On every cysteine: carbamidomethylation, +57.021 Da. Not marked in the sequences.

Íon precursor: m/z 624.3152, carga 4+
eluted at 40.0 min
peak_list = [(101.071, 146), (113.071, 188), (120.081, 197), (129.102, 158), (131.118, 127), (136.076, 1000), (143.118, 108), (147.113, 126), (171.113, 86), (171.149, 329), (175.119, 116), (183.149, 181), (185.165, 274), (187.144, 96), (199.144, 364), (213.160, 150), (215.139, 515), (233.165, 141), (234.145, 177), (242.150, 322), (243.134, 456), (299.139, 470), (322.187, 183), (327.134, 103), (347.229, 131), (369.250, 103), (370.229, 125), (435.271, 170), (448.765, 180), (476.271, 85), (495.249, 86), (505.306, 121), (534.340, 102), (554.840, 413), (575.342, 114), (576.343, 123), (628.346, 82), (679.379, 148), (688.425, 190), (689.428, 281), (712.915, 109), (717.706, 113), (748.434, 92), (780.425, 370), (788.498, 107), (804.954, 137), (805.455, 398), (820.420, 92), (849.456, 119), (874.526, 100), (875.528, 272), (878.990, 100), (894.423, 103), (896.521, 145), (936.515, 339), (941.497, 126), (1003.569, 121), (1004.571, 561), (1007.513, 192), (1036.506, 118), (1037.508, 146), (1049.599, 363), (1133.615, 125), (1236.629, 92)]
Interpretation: YYQGTPSPVKHPELTDM[Oxidation]VIFR
Estimated confidence: high
Formula: C114H172N28O33S | Intensity explained: 22% | Backbone bonds with an ion: 8 of 20 | Precursor neutral mass: 2493.232 Da
Peak identities:
101.071 imm. Q
120.081 imm. F
136.076 imm. Y
175.119 y1
299.139 a2
322.187 y2
327.134 b2
435.271 y3
534.340 y4
849.456 y14 2+
941.497 y16 2+
1236.629 y10

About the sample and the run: For digestion, trypsin was used. Instrument: Orbitrap Exploris 480; fragmentation: HCD.